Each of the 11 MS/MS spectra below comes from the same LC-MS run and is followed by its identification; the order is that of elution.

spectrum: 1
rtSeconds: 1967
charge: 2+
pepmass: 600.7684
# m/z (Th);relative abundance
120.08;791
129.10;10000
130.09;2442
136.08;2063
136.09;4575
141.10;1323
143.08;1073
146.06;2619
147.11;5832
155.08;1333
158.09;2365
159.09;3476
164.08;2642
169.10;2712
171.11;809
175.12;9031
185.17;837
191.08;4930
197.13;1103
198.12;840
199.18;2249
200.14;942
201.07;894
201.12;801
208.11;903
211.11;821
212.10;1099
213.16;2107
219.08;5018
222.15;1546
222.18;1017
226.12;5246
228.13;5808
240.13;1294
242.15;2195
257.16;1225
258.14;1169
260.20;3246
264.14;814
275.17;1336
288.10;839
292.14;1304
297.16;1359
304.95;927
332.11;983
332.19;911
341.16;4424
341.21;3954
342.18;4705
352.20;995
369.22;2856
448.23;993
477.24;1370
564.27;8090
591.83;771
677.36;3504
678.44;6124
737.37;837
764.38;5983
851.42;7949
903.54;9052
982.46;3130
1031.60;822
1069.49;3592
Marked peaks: y1 175.12, y5 477.24, y6 564.27, y7 677.36, y8 764.38, y9 851.42, y10 982.46, y11 1069.49, b2 219.08, y1-NH3 158.09, b2-H2O 201.07, b3-H2O 332.11, a2 191.08
Possible sequences:
- MSMSSISSGSAR (prob. 99%)
PTMs: none | Molecular formula: C45H81N15O19S2 | Precursor mass error: -4.3 ppm | Backbone bonds with an ion: 8 of 11 | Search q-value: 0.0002
Likely interfering peptide: APQPQPIVPPR [z=2] - b2 169.10, b3 297.16, y3 369.22, y8 903.54, y9 1031.60

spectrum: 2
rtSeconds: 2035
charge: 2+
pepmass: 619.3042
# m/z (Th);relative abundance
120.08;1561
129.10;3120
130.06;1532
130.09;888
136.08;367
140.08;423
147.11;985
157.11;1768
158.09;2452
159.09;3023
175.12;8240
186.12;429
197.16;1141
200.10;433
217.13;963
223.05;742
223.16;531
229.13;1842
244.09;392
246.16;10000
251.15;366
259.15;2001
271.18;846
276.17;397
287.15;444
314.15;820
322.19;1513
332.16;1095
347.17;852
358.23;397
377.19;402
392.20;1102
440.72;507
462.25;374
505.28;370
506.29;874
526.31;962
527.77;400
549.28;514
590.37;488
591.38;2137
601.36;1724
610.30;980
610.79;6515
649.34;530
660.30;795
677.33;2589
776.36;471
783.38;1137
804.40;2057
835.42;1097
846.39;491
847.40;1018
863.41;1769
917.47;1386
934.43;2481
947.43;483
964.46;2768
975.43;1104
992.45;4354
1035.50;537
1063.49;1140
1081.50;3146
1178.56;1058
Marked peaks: y1 175.12, y2 246.16, y6 776.36, y7 847.40, y8 934.43, y9 1081.50, b4 462.25, b5 549.28, b6 677.33, b7 863.41, b8 992.45, b9 1063.49, y1-H2O 157.11, y1-NH3 158.09, y2-NH3 229.13, b2-NH3 287.15, b6-NH3 660.30, b7-NH3 846.39, b8-NH3 975.43, a6 649.34, a7 835.42, a8 964.46, p-H2O 2+ 610.30, p-NH3 2+ 610.79, imm(F) 120.08, imm(W) 159.09
Possible sequences:
- RFSASQWEAR (prob. 99%)
PTMs: none | Molecular formula: C54H80N18O16 | Precursor mass error: -4.9 ppm | Backbone bonds with an ion: 9 of 9 | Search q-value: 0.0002
Likely interfering peptide: LAHLYDTLHR [z=2] - b3 322.19, y4 526.31, y6 804.40, y7 917.47

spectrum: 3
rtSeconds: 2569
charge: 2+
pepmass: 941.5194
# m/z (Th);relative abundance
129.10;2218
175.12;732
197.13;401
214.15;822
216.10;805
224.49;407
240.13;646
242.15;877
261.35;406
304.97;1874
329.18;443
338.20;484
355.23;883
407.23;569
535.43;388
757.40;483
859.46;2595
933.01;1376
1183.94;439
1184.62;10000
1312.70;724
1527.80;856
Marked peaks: y1 175.12, y9 859.46, y12 1184.62, y13 1312.70, y15 1527.80, b2 242.15, b3 355.23, b3-NH3 338.20, a2 214.15, p-NH3 2+ 933.01, internal-PV 197.13, internal-SQ 216.10
Possible sequences:
- QLLSQKPVEPSASAIASR (prob. 90%)
PTMs: none | Molecular formula: C81H140N24O27 | Precursor mass error: -4.1 ppm | Backbone bonds with an ion: 6 of 17 | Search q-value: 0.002

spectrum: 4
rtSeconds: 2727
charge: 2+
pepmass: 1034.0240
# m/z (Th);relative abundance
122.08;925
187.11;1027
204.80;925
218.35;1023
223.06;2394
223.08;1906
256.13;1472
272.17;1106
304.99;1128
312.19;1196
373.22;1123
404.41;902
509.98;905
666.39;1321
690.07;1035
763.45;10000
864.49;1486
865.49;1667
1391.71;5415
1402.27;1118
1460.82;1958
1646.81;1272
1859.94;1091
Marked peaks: y2 272.17, y3 373.22, y6 666.39, y7 763.45, y8 864.49, y13 1391.71, y16 1646.81, internal-SV 187.11, internal-SPA 256.13
Possible sequences:
- FSVSPASPSSQQTPPPVTPR (prob. 90%)
PTMs: none | Molecular formula: C91H143N25O30 | Precursor mass error: -4.7 ppm | Backbone bonds with an ion: 7 of 19 | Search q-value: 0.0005

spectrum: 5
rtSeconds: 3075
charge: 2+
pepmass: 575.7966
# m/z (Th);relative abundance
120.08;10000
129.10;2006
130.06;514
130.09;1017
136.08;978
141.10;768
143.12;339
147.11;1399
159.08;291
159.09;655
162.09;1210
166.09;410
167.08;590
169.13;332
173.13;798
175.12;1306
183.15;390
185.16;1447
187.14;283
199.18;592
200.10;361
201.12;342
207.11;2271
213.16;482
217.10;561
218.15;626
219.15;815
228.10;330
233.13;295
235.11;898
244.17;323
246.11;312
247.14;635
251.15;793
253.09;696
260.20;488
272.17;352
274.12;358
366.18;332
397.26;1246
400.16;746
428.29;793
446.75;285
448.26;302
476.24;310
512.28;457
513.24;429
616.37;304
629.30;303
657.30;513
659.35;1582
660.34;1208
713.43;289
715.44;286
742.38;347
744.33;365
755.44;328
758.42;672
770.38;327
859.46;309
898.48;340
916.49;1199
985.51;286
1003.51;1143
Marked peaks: y1 147.11, y2 260.20, y3 397.26, y4 512.28, y5 659.35, y6 758.42, y7 859.46, y8 916.49, y9 1003.51, b2 235.11, y1-H2O 129.10, y1-NH3 130.09, y8-H2O 898.48, y9-H2O 985.51, b2-H2O 217.10, b3-H2O 274.12, a2 207.11, internal-GT 159.08, internal-TV-CO 173.13, internal-TV 201.12, internal-VF-CO 219.15, internal-SGT-H2O 228.10, internal-SGT 246.11, internal-VF 247.14, internal-HL 251.15, internal-DH 253.09, internal-DHL 366.18, imm(F) 120.08
Possible sequences:
- FSGTVFDHLK (prob. 99%)
PTMs: none | Molecular formula: C54H79N13O15 | Precursor mass error: -2.8 ppm | Backbone bonds with an ion: 9 of 9 | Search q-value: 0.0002

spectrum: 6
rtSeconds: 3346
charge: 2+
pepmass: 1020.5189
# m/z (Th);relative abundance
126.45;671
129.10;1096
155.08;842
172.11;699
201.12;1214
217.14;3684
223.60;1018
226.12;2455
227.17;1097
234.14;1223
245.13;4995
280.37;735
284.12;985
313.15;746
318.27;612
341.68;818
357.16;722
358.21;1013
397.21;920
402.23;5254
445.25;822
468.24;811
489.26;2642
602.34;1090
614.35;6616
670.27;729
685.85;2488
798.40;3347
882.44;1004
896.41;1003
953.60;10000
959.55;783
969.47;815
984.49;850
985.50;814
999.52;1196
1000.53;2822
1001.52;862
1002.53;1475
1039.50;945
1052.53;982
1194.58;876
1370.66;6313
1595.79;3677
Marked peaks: y2 234.14, y4 402.23, y5 489.26, y6 602.34, y14 1370.66, y14 2+ 685.85, y17 1595.79, y17 2+ 798.40, b2 245.13, b3 358.21, b4 445.25, y1-H2O 129.10, a2 217.14, internal-PG 155.08, internal-LS 201.12, internal-PGA 226.12, internal-LL 227.17, internal-SPGA 313.15
Possible sequences:
- MLLSPGAPSGGQDQVLSPASK (prob. 90%)
PTMs: none | Molecular formula: C87H146N24O30S | Precursor mass error: -6.1 ppm | Backbone bonds with an ion: 8 of 20 | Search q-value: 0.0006

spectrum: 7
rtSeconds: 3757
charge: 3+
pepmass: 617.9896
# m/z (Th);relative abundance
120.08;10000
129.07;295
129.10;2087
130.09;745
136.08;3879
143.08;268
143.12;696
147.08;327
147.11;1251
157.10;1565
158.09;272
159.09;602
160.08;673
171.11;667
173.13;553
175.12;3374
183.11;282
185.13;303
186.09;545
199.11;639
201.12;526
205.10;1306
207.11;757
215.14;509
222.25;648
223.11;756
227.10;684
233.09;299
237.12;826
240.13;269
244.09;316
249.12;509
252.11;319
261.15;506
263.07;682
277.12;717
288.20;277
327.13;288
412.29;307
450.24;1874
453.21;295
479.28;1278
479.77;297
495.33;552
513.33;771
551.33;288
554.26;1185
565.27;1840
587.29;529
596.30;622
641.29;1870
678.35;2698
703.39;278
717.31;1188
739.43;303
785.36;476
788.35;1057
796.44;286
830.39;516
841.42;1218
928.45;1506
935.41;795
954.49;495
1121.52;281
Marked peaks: y1 175.12, y3 450.24, y4 565.27, y5 678.35, y6 841.42, y7 928.45, b4 412.29, b5 513.33, b7 739.43, b8 796.44, y1-NH3 158.09, b5-H2O 495.33, internal-LG-CO 143.12, internal-LG 171.11, internal-GQ 186.09, internal-TP 199.11, internal-IT 215.14, internal-PE 227.10, internal-DQ 244.09, imm(F) 120.08, imm(Y) 136.08
Possible sequences:
- KLGITPEGQSYLDQFR (prob. 99%)
PTMs: none | Molecular formula: C83H130N22O26 | Precursor mass error: -3.1 ppm | Backbone bonds with an ion: 10 of 15 | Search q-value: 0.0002

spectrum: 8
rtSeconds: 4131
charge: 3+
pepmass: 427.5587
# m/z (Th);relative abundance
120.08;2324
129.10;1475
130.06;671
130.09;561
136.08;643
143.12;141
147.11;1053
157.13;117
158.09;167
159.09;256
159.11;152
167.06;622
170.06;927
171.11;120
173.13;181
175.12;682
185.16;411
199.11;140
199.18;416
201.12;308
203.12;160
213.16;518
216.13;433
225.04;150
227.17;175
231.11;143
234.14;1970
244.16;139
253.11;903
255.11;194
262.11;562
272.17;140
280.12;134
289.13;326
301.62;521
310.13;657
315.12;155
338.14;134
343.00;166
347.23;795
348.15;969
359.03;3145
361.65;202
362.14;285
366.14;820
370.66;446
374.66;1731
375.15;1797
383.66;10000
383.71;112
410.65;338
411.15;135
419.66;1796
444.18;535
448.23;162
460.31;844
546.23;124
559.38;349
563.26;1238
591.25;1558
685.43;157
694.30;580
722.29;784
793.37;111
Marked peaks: y1 147.11, y2 234.14, y3 347.23, y4 460.31, y5 559.38, b4 444.18, b5 591.25, b6 722.29, b6 2+ 361.65, y1-H2O 129.10, y1-NH3 130.09, y2-H2O 216.13, b2-NH3 255.11, a5 563.26, a6 694.30, imm(F) 120.08
Possible sequences:
- DRDGFMVLLSK (prob. 99%)
PTMs: none | Molecular formula: C56H93N15O17S | Precursor mass error: -4.0 ppm | Backbone bonds with an ion: 7 of 10 | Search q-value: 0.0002

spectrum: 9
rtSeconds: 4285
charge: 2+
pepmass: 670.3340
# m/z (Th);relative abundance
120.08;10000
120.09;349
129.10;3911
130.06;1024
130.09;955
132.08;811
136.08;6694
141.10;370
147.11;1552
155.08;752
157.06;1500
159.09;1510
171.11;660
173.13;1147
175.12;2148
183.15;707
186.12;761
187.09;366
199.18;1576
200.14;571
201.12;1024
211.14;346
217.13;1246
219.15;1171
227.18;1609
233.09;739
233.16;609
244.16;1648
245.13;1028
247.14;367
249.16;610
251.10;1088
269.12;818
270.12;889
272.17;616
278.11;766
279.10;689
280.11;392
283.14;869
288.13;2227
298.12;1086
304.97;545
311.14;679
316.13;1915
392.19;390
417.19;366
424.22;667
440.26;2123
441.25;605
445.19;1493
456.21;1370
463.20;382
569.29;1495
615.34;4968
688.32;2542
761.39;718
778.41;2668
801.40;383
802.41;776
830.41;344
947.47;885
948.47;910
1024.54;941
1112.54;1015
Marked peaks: y1 147.11, y6 615.34, y7 778.41, y9 1024.54, b2 316.13, b3 463.20, y1-H2O 129.10, y1-NH3 130.09, b2-H2O 298.12, b3-H2O 445.19, a2 288.13, internal-PG 155.08, internal-SL-CO 173.13, internal-SL 201.12, internal-FV-CO 219.15, internal-FV 247.14, internal-PGN 269.12, imm(F) 120.08, imm(Y) 136.08, imm(W) 159.09
Possible sequences:
- EWFVYPGNSLK (prob. 99%)
PTMs: none | Molecular formula: C65H90N14O17 | Precursor mass error: -5.5 ppm | Backbone bonds with an ion: 5 of 10 | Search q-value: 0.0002

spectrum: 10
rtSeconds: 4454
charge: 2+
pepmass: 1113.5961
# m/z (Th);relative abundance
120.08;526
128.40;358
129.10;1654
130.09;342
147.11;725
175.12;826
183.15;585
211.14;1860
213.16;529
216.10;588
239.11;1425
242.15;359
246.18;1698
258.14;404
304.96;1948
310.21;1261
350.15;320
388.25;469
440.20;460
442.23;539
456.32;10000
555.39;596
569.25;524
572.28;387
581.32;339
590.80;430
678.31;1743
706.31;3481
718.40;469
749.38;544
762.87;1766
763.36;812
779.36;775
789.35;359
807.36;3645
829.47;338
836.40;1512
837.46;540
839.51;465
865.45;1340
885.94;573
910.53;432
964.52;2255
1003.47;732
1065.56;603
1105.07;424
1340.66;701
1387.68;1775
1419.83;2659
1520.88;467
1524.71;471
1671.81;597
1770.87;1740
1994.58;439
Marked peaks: y1 147.11, y2 246.18, y4 456.32, y5 555.39, y7 839.51, y13 1419.83, y14 1520.88, y15 2+ 829.47, b5 569.25, b6 706.31, b7 807.36, b9 1003.47, b13 1387.68, b14 2+ 762.87, b15 1671.81, b16 1770.87, b16 2+ 885.94, y1-H2O 129.10, y1-NH3 130.09, b7-H2O 789.35, a6 678.31, a7 779.36, internal-PL-CO 183.15, internal-PL 211.14, internal-LV 213.16, internal-SQ 216.10, internal-HT 239.11, internal-VPL 310.21, internal-PVALEA 581.32, imm(F) 120.08
Possible sequences:
- [Gln->pyro-Glu]-QISQEHTPVALEAHFVPLVK (prob. 99%)
PTMs: cyclisation to pyroglutamate on the N-terminus | Molecular formula: C103H160N26O29 | Precursor mass error: -3.1 ppm | Backbone bonds with an ion: 10 of 19 | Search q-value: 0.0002

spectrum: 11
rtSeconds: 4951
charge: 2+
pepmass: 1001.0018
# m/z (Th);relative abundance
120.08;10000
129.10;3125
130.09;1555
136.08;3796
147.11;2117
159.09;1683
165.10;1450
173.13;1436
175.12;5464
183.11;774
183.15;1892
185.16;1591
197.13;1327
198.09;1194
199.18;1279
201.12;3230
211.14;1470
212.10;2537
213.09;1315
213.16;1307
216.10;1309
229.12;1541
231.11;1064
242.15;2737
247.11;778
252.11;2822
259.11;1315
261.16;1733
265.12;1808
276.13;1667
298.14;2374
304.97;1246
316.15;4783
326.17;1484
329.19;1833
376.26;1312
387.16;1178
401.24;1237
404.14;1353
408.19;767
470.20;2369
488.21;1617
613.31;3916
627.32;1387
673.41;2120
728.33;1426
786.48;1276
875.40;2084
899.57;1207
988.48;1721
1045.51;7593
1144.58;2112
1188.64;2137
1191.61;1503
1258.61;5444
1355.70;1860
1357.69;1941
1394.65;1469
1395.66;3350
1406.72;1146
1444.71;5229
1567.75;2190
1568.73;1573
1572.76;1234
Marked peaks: y1 175.12, y4 613.31, y5 728.33, y6 875.40, y7 988.48, y8 1045.51, y9 1144.58, y10 1258.61, y11 1357.69, y12 1444.71, y13 1572.76, b2 201.12, b3 316.15, b2-H2O 183.11, b3-H2O 298.14, a2 173.13, internal-QS-H2O 198.09, internal-QS 216.10, internal-DL 229.12, internal-LQ 242.15, internal-LF 261.16, imm(F) 120.08, imm(Y) 136.08
Possible sequences:
- LSDLQSVNVGLFDQYFR (prob. 99%)
PTMs: none | Molecular formula: C91H137N23O28 | Precursor mass error: -5.6 ppm | Backbone bonds with an ion: 13 of 16 | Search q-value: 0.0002

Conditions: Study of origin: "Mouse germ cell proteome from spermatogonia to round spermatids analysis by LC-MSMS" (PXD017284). Origin (species): Mus musculus. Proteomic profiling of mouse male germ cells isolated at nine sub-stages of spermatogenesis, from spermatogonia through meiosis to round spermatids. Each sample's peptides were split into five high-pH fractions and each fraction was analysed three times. Lysis in urea/thiourea/SDS buffer, DTT reduction, IAM alkylation, trypsin digestion; high-pH reversed-phase fractionation into five fractions; Ultimate 3000 nanoLC with Q Exactive HF data-dependent MS/MS. Recorded for this sample: material: male germ cells; fraction: fraction 4. Cleavage enzyme: trypsin. These are HCD spectra acquired on Q Exactive HF.